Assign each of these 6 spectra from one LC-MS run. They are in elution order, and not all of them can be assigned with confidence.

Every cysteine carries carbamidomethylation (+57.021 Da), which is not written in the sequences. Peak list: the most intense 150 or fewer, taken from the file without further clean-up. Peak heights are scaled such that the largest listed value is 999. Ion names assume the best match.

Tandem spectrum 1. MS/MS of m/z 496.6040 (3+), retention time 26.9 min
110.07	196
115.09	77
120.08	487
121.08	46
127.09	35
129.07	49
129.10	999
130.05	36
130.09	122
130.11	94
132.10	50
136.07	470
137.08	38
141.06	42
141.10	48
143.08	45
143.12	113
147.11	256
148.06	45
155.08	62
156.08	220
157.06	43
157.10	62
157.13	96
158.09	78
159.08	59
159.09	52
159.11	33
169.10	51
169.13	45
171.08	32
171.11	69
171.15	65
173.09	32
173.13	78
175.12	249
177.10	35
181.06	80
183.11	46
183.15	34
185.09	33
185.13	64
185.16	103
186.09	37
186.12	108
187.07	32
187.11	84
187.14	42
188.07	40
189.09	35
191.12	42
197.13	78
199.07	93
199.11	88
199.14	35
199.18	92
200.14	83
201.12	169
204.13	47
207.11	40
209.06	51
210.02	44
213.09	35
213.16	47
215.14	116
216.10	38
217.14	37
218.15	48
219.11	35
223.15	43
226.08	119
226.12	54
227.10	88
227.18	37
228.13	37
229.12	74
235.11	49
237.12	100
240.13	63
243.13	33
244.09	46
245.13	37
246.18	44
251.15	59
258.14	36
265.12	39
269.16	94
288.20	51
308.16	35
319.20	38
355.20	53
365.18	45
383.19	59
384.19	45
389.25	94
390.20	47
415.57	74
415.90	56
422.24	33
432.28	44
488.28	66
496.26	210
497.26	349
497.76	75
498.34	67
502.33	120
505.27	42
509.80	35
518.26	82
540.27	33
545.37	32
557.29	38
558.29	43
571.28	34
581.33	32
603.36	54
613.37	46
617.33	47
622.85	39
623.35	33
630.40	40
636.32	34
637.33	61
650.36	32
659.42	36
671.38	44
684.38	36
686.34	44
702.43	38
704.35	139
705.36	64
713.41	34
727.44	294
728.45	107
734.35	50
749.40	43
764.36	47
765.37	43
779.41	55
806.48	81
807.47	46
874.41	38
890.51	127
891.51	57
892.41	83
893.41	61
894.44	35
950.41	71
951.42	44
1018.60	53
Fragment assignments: y1 +R 175.12, y2 +I 288.20, y3 +T 389.25, y4 +L 502.33, y6 +PQ 727.44, y7 +Y 890.51, y8 +K 1018.60, y8^2 509.80, y10^2 +PE 622.85, y10^3 415.57, b2 +EN 244.09, y1-NH3 158.09, y3-H2O^2 186.12, y5-NH3 613.37, b2-H2O 226.08, a2 216.10, internal-PEK 355.20, internal-PEKY 518.26, immonium Y 136.07, immonium Y+i 137.08, y10^3+i 415.90, y10^2+i 623.35, y6+i 728.45, y7+i 891.51
First choice: ENPEKYPQLTIR
Confidence: fairly high, 90%
Alternative assignments: none found
Explained intensity: 21%; Termini: one end was not made by the enzyme

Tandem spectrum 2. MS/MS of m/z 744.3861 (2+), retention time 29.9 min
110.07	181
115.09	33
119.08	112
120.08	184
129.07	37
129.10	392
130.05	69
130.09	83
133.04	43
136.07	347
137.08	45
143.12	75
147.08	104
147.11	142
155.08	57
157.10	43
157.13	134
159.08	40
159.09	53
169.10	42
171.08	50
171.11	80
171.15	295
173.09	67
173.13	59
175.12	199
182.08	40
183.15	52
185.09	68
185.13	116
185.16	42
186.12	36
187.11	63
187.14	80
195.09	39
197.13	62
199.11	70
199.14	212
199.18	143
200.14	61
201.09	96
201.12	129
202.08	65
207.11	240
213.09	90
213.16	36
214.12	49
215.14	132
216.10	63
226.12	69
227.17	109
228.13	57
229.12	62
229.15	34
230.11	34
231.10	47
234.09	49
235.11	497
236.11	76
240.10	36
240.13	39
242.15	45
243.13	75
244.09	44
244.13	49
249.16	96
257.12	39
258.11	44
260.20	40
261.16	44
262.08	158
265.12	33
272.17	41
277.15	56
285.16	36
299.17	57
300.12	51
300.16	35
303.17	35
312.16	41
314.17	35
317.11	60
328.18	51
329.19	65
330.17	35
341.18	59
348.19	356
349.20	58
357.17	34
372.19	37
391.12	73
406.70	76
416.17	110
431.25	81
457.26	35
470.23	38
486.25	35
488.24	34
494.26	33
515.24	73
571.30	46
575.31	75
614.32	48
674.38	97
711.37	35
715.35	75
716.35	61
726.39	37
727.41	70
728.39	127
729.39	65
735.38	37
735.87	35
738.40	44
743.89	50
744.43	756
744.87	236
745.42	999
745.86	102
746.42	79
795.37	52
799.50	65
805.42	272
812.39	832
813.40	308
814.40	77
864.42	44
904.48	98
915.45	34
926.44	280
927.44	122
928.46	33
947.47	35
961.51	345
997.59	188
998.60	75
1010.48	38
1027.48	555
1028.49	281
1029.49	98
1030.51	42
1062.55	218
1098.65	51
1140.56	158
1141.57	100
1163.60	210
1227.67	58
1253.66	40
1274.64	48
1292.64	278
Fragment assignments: y1 +R 175.12, y2 +P 272.17, y3 +G 329.19, y7 715.35, y8 +P 812.39, y8^2 406.70, y9 +N 926.44, y10 +T 1027.48, y11 +I 1140.56, y12 +L 1253.66, b2 +SF 235.11, b3 +L 348.19, y8-NH3 795.37, a2 207.11, p-H2O^2 735.38, immonium F 120.08, b2+i 236.11, b3+i 349.20, y7+i 716.35, y8+i 813.40, y8+2i 814.40, y9+i 927.44, y10+i 1028.49, y10+2i 1029.49, y11+i 1141.57
First choice: SFLITNPGSNQGPR
Confidence: high, 99%
Alternative assignments: none found
Explained intensity: 29%; Termini: one end was not made by the enzyme

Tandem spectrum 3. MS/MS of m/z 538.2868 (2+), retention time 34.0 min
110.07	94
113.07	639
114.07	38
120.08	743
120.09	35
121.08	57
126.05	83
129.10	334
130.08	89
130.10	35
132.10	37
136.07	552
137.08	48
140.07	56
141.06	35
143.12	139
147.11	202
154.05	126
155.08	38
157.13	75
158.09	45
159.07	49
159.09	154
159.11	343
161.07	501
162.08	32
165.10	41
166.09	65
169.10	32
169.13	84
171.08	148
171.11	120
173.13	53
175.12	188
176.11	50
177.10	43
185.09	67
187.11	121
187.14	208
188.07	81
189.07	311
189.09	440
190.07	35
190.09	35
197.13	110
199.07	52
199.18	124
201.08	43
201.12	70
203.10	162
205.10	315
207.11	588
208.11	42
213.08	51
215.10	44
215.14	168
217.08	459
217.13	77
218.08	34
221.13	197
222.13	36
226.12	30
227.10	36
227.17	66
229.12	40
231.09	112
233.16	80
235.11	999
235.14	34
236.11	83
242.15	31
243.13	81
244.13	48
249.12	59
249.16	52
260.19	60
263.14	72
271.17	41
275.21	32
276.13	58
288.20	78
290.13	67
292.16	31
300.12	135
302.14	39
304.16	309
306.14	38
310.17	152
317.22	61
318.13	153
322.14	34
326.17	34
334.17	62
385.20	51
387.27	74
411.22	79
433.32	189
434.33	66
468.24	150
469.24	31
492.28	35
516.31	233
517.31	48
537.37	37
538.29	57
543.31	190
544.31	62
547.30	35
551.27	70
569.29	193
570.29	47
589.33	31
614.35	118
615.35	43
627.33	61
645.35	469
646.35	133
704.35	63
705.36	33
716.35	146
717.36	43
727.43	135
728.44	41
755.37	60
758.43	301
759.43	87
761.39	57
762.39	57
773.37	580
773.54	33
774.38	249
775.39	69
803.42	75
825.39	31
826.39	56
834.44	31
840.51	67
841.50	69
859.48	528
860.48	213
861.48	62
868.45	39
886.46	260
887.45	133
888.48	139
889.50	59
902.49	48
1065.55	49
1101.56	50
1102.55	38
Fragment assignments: y1 +R 175.12, y2 +L 288.20, y3 +V 387.27, y4 +E 516.31, y5 +E 645.35, y6 +L 758.43, y7 +T 859.48, b2 +SE 217.08, b3 +T 318.13, y1-NH3 158.09, y2-NH3 271.17, y5-H2O 627.33, b2-H2O 199.07, b3-H2O 300.12, a2 189.09, a3 290.13, a2+i 190.09, b2+i 218.08, y4+i 517.31, y5+i 646.35, y6+i 759.43, y7+i 860.48, y7+2i 861.48
First choice: SETLEEVLR
Confidence: high, 99%
Alternative assignments: none found
Explained intensity: 21%; Termini: one end was not made by the enzyme

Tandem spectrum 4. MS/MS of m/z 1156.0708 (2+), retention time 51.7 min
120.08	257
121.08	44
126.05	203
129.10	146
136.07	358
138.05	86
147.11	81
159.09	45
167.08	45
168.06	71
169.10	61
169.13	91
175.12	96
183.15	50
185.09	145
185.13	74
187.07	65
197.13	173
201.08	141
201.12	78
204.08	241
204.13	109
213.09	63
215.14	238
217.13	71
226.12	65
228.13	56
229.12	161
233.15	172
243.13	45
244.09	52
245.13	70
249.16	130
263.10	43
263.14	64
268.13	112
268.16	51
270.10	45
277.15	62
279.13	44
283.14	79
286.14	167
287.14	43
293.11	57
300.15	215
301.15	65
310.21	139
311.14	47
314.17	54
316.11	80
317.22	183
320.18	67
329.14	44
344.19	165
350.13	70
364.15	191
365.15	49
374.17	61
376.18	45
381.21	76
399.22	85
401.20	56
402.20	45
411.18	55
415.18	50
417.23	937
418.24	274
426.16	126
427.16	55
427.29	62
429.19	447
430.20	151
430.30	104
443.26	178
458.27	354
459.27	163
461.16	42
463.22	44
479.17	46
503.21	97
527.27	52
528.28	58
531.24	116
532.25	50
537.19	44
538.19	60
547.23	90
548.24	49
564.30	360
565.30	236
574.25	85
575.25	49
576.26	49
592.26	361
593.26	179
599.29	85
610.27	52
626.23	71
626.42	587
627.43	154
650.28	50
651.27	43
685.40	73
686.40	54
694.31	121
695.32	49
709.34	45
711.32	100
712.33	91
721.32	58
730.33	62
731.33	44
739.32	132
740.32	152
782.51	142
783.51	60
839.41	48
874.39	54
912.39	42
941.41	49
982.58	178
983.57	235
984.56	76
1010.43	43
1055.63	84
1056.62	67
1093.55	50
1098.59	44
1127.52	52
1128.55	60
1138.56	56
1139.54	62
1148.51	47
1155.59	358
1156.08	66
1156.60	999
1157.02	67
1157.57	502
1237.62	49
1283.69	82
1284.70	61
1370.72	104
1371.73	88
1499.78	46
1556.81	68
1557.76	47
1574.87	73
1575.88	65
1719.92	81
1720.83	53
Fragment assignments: y1 +K 147.11, y2 +G 204.13, y3 +L 317.22, y4 +I 430.30, y6 +PV 626.42, y8 +GV 782.51, y10 +CI 1055.63, y15 1556.81, b2 +YL 277.15, b4 +EG 463.22, b5 +E 592.26, y1-H2O 129.10, b5-H2O 574.25, a2 249.16, immonium Y 136.07, b5-H2O+i 575.25, y6+i 627.43, y8+i 783.51, y10+i 1056.62
First choice: YLEGEYGESDLCIGVPVILGK
Confidence: low, 45%
Alternative assignments: YLEGEYGESDICIGVPVILGK [low, 45%]

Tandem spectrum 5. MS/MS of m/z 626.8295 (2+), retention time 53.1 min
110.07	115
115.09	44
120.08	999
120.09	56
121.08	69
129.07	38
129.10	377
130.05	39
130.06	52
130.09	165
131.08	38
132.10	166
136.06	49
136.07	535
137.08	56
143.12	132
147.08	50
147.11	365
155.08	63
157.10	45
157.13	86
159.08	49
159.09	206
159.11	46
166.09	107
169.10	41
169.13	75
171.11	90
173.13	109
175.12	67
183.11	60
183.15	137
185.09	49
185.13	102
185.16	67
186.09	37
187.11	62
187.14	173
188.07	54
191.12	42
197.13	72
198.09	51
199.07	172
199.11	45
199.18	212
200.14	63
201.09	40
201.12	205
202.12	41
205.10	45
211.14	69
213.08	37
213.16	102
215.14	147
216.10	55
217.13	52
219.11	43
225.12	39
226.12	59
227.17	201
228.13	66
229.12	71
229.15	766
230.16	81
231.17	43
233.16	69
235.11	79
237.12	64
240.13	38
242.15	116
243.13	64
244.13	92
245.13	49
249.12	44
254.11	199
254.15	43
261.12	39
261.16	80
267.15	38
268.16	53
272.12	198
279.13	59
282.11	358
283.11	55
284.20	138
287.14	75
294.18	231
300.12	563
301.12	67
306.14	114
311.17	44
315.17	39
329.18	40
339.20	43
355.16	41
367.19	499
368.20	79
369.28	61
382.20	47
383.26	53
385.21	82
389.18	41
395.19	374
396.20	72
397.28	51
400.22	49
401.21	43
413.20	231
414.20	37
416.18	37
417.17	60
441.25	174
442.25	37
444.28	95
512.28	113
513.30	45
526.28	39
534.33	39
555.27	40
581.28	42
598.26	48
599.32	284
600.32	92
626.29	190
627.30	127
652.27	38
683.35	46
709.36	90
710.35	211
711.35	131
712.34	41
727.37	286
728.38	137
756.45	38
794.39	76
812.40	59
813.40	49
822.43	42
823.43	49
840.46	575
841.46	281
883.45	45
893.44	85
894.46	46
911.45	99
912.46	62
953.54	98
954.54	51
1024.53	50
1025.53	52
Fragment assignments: y1 +K 147.11, y2 +F 294.18, y3 +F 441.25, y4 +A 512.28, y5 +S 599.32, y6 +Q 727.37, y7 +L 840.46, y8 +I 953.54, b2 +TN[Ammonia-loss] 199.07, b3 +T 300.12, b4 +I 413.20, b5 +L 526.28, y1-H2O 129.10, y1-NH3 130.09, y6-H2O 709.36, y6-NH3 710.35, y7-NH3 823.43, b3-H2O 282.11, b4-H2O 395.19, a3 272.12, a4 385.21, internal-SAF 306.14, internal-LQS-H2O 311.17, internal-LQS 329.18, internal-LQSA 400.22, immonium F 120.08, immonium F+i 121.08, b3-H2O+i 283.11, b3+i 301.12, b4-H2O+i 396.20, b4+i 414.20, y3+i 442.25, y5+i 600.32, y6+i 728.38, y7+i 841.46, y8+i 954.54
First choice: TN[Ammonia-loss]TILQSAFFK
Confidence: low, 60%
Alternative assignments: none found

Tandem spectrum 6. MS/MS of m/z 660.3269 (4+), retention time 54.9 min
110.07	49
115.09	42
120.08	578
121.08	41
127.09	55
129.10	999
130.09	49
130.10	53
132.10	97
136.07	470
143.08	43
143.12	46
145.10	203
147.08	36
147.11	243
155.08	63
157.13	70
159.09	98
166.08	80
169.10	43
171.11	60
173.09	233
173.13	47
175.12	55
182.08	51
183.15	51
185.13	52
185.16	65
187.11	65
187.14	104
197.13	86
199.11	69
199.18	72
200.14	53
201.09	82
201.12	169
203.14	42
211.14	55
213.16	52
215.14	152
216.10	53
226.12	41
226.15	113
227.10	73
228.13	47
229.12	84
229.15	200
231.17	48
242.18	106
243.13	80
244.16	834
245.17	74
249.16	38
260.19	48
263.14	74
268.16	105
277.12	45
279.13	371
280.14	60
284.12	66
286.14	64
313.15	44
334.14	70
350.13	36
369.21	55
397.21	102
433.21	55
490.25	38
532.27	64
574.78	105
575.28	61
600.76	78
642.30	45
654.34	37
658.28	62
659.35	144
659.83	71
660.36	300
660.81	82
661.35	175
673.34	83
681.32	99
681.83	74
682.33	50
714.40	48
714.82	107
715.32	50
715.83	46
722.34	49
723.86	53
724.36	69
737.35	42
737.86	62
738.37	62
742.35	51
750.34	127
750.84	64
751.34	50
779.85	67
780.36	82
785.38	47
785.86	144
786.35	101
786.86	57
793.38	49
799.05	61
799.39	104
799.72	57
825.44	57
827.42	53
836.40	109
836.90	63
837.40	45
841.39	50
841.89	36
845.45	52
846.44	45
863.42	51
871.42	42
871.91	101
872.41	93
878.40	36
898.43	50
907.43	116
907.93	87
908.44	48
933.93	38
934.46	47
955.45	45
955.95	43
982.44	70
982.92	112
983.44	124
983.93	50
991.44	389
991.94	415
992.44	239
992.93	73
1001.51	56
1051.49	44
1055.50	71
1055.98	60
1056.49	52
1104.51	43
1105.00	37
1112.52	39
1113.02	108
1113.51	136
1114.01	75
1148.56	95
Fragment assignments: y1 +K 147.11, y2 +P 244.16, y6 673.34, y9 +SQL 1001.51, y13^2 779.85, y14^2 +L 836.40, y15^2 +A 871.91, y16^2 +A 907.43, y20^2 1113.02, b2 +AT 173.09, b8 825.44, b13^2 681.32, b14^2 +L 737.86, y1-H2O 129.10, y1-NH3 130.09, y2-H2O 226.15, y4-NH3^2 228.13, y16-H2O^2 898.43, y19-H2O^2 1055.50, y19-NH3^2 1055.98, y20-NH3^2 1104.51, b2-H2O 155.08, b3-H2O 268.16, a2 145.10, internal-PEG 284.12, immonium Y 136.07, y1-H2O+i 130.10, y2+i 245.17, b13^2+i 681.83, b13^2+2i 682.33, b14^2+i 738.37, y13^2+i 780.36, y14^2+i 836.90, y14^2+2i 837.40, y15^2+i 872.41, y20-NH3^2+i 1105.00, y20^2+i 1113.51, y20^2+2i 1114.01
First choice: ATLKPEGQAALDQLYSQLSNLDPK with a calcium ion in place of two protons (+37.947 Da) (unlocalised)
Confidence: fairly high, 90%
Alternative assignments: none found

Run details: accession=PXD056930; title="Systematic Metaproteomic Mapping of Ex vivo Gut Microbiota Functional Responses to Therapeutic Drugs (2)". Experimental condition: organism: human gut metagenome; material: feces (ex vivo cultured gut microbiota). enzyme=trypsin. Spectra were acquired by HCD fragmentation; the instrument was Orbitrap Exploris 480.